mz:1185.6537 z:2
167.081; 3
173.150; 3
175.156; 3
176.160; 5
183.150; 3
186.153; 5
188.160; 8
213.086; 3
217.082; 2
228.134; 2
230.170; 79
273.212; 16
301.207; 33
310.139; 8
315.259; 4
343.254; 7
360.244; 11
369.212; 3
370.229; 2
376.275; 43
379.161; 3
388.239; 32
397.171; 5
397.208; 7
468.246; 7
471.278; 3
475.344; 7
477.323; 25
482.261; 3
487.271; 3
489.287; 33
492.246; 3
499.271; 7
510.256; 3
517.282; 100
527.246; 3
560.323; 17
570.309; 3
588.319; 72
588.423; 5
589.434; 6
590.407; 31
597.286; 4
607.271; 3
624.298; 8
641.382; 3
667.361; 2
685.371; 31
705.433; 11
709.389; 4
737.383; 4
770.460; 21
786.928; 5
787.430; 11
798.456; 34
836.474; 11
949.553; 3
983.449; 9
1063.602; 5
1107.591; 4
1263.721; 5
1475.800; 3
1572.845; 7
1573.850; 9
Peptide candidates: {"[+229.1629]-ASEAPLPPDSLNIMDITK[+229.1629]": "very strong"}
Precursor mass error: +0.4 ppm
Explained intensity: 84%
Backbone bonds with an ion: 15 of 17
Source protein: Titin (Ttn, A2ASS6)
Taxon: Mus musculus
Fragment assignments:
  213.086 internal-PD
  217.082 internal-SE
  228.134 internal-LN
  230.170 intact tag
  273.212 a(1)
  301.207 b(1)
  310.139 internal-PPD
  360.244 a(2)
  370.229 b(2)-H2O
  376.275 y(1)
  388.239 b(2)
  397.171 internal-PPDS
  477.323 y(2)
  489.287 a(3)
  499.271 b(3)-H2O
  510.256 internal-PPDSL
  517.282 b(3)
  527.246 internal-PDSLN
  560.323 a(4)
  570.309 b(4)-H2O
  588.319 b(4)
  590.407 y(3)
  624.298 internal-PPDSLN
  667.361 b(5)-H2O
  685.371 b(5)
  705.433 y(4)
  770.460 a(6)
  786.928 y(12)++
  798.456 b(6)
  836.474 y(5)
  949.553 y(6)
  1063.602 y(7)
  1107.591 b(9)
  1263.721 y(9)
  1475.800 y(11)
  1572.845 y(12)
  1573.850 y(12) M+1

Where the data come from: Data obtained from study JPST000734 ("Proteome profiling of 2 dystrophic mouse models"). Species: Mus musculus. The sample: strain: C57BL/6 background; material: tibialis anterior muscle; health: mixed: healthy and Duchenne muscular dystrophy models; time: 16 weeks of age; multiplexed genotypes: wild type, mdx, mdx52 (3 mice each); fraction: IEF fraction 16. The digest was prepared with trypsin. Fragment spectra were generated by HCD and measured on Q Exactive.